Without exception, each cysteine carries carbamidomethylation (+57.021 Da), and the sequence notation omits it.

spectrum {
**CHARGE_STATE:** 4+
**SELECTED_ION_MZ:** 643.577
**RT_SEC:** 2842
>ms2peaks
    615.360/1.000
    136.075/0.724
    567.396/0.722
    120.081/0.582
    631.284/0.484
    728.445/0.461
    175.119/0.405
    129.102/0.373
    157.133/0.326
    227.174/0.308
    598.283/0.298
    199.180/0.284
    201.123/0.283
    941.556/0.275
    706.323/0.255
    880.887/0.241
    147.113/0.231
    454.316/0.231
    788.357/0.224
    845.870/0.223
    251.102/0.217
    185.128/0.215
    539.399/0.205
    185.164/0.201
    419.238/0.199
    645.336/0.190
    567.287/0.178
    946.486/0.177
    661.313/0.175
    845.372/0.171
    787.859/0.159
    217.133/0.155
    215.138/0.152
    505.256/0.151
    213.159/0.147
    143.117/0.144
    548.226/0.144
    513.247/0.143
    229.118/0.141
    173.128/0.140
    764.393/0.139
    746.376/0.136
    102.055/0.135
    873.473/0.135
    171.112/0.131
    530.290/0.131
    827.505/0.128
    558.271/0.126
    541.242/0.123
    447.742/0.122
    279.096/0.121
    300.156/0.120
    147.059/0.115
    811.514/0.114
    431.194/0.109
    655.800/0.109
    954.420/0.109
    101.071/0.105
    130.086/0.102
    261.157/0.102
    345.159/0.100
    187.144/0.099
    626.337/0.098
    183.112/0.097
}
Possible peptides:
1. RVVVLPFADYTDADDIESAYRR (99%)
Modifications: none | Calculated monoisotopic mass: 2570.2765 Da | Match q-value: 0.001 | Residues the ladder does not order: R1-V4, A13-D14, I16-R21
Fragment assignments:
175.119	y1
447.742	y7²⁺
505.256	y8²⁺
598.283	y10²⁺
655.800	y11²⁺
706.323	y12²⁺
787.859	y13²⁺
845.372	y14²⁺
880.887	y15²⁺
954.420	y16²⁺
454.316	b4
567.396	b5
811.514	b7
120.081	b2-NH3²⁺
539.399	a5
431.194	internal-PFAD
102.055	imm. E
136.075	imm. Y
788.357	y13²⁺ isotope
845.870	y14²⁺ isotope

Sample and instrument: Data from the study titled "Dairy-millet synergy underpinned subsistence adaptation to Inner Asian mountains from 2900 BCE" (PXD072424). Sample details: organism: Homo sapiens; material: dental calculus; extract: EDTA demineralization, FASP tryptic digest. The digest was prepared with trypsin. Spectrometer: Q Exactive HF.